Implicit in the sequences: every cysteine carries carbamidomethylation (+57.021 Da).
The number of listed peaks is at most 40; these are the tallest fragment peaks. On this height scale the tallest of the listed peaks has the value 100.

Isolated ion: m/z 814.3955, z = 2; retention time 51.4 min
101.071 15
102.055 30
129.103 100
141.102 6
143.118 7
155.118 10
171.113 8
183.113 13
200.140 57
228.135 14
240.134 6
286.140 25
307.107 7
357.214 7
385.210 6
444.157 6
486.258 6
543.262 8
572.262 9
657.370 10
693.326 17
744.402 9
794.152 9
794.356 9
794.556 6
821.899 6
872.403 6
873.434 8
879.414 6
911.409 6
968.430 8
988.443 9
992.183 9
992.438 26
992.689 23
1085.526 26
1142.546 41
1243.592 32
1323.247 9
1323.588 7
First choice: AVDVTGPDESPVQGTR [near certain, 99%]
Modified residues: none | Molecular formula: C67H110N20O27 | Error: -5.2 ppm | Share of listed intensity explained: 37% | Precursor neutral mass: 1626.776 Da | Order taken from the database: A1-V2, P7-E9, P11-R16
Peak annotations: 657.37 (y6) | 744.40 (y7) | 1085.53 (y10) | 543.26 (y10 2+) | 1142.55 (y11) | 1243.59 (y12) | 171.11 (b2) | 286.14 (b3) | 385.21 (b4) | 486.26 (b5) | 143.12 (a2) | 357.21 (a4) | 101.07 (immonium Q) | 102.06 (immonium E)

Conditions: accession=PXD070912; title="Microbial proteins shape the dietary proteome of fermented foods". Recorded for this sample: material: tempeh; extract: SDS lysate, S-Trap tryptic peptides. The digesting enzyme was trypsin. The instrument in this experiment was Orbitrap Exploris 480; ions were fragmented by HCD.